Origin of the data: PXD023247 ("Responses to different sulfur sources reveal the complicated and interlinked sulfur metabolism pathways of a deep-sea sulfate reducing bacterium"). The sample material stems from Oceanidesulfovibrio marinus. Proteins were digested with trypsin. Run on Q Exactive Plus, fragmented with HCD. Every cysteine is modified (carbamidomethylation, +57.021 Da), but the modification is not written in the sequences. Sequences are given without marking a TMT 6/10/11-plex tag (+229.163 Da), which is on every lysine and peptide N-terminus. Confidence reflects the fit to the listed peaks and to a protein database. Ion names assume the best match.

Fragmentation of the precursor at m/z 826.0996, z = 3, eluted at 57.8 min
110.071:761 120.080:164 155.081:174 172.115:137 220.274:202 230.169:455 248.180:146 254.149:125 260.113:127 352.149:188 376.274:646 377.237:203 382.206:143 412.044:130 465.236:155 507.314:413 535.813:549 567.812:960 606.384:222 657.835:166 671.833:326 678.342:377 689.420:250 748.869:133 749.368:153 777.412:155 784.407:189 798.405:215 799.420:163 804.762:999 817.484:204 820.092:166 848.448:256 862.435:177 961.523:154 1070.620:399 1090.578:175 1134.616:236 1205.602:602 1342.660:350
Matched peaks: 376.27 is y1; 507.31 is y2; 606.38 is y3; 1134.62 is y8; 567.81 is y8 2+; 377.24 is b1; 678.34 is b3; 777.41 is b4; 848.45 is b5; 961.52 is b6; 1090.58 is b7; 1205.60 is b8; 1342.66 is b9; 671.83 is b9 2+; 748.87 is b11 2+; 798.41 is b12 2+; 862.44 is b13 2+; 689.42 is y4-CH4SO; 1070.62 is y8-CH4SO; 535.81 is y8-CH4SO 2+; 749.37 is y11-H2O 2+; 804.76 is p-CH4SO 3+; 820.09 is p-H2O 3+; 155.08 is PG internal; 254.15 is PGV internal; 382.21 is PGVQ internal; 110.07 is Imm-H; 120.08 is Imm-F; 230.17 is whole tag
Top hit: FWDVALEDHPGVQM[+15.9949]VMK
Confidence in the match: 99%
Molecular formula: C107[13C]8H176N24[15N]2O30S2; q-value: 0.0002; Protein match: sulfate adenylyltransferase (sat, A0A6P1ZKR7); Position in protein: 144-160